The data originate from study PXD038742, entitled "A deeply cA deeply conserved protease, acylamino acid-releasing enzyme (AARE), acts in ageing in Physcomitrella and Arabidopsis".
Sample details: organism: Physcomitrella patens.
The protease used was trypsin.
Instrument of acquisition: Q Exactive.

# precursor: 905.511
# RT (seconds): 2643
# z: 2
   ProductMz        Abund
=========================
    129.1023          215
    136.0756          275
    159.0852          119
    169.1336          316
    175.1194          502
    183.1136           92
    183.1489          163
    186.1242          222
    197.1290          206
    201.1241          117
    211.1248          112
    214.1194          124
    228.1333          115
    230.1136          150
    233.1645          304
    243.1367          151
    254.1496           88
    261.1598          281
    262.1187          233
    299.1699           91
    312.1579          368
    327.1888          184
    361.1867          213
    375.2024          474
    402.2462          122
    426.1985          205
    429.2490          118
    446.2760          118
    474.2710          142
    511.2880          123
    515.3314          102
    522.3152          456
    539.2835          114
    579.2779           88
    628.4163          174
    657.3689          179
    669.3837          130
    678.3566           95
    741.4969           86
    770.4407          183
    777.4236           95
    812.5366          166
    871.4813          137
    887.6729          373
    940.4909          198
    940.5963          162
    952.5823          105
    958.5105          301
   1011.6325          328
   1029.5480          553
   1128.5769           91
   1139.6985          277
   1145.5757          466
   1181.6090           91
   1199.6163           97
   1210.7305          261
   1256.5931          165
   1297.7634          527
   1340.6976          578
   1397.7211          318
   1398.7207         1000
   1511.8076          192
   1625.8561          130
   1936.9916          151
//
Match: VEGGGLSAQAQAILLGVAR
Match probability: 99%
Mods: none; Molecular formula: C78H136N24O25; Calculated mass: 1809.0108 Da; Order not shown by the fragments: V1-L6, G16-A18
Explained peaks: 175.1194 (y1); 201.1241 (a2); 402.2462 (y4); 515.3314 (y5); 628.4163 (y6); 741.4969 (y7); 812.5366 (y8); 940.5963 (y9); 1011.6325 (y10); 1139.6985 (y11); 1210.7305 (y12); 1297.7634 (y13)